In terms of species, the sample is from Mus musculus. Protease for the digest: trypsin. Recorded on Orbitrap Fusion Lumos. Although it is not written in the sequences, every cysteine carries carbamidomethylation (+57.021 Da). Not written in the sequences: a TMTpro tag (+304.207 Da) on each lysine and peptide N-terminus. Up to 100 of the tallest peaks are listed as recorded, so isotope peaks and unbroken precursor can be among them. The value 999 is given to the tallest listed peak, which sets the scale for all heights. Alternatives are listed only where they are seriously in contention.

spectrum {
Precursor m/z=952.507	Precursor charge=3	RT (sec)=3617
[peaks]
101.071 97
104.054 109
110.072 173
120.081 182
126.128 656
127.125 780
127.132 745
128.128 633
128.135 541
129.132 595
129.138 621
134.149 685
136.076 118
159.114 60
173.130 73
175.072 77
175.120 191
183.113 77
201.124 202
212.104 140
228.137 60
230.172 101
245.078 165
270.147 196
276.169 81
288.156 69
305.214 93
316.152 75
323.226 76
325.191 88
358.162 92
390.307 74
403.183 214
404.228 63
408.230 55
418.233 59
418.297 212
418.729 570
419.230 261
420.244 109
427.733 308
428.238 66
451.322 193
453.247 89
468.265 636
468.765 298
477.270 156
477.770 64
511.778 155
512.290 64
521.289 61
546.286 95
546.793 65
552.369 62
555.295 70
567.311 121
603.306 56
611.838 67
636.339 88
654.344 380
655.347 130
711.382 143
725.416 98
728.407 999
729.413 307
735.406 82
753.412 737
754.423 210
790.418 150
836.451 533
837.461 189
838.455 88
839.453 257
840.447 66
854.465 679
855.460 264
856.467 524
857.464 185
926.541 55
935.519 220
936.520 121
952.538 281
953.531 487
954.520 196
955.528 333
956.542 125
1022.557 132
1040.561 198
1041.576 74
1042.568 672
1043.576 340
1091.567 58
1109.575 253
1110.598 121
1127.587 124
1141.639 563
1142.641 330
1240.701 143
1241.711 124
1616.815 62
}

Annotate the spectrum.
175.120  y1 +R
276.169  y2 +T
404.228  y3 +Q
728.407  y6 +PNL
856.467  y7 +Q
955.528  y8 +V
1042.568  y9 +S
1141.639  y10 +V
1240.701  y11 +V
420.244  b1 +D
567.311  b2 +F
654.344  b3 +S
753.412  b4 +V
854.465  b5 +T
1040.561  b7 +VS
1127.587  b8 +S
711.382  y6-NH3
636.339  b3-H2O
735.406  b4-H2O
836.451  b5-H2O
935.519  b6-H2O
1022.557  b7-H2O
1109.575  b8-H2O
725.416  a4
173.130  int VT-CO
175.072  int SS
183.113  int VT-H2O
201.124  int VT
212.104  int PN
228.137  int VQ
245.078  int DE
270.147  int SVT-H2O
288.156  int SVT
316.152  int SLD
325.191  int VQP
358.162  int LDE
403.183  int SSLD
453.247  int QPNL
101.071  imm Q
104.054  imm M
120.081  imm F
305.214  intact tag
126.128  reporter ion
127.125  reporter ion
127.132  reporter ion
128.128  reporter ion
128.135  reporter ion
129.132  reporter ion
129.138  reporter ion
134.149  reporter ion
655.347  b3 M+1
729.413  y6 M+1
754.423  b4 M+1
837.461  b5-H2O M+1
857.464  y7 M+1
936.520  b6-H2O M+1
1043.576  y9 M+1
1142.641  y10 M+1
1241.711  y11 M+1

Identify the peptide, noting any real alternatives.
1. DFSVTVSSLDEMVVSVQPNLQTR (90%)

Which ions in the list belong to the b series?
b1, b2, b3, b4, b5, b7 and b8.

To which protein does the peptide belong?
Transmembrane protein 132B (Tmem132b, F7BAB2), residues 725 to 747.

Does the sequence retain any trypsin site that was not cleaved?
Missed cleavages: none.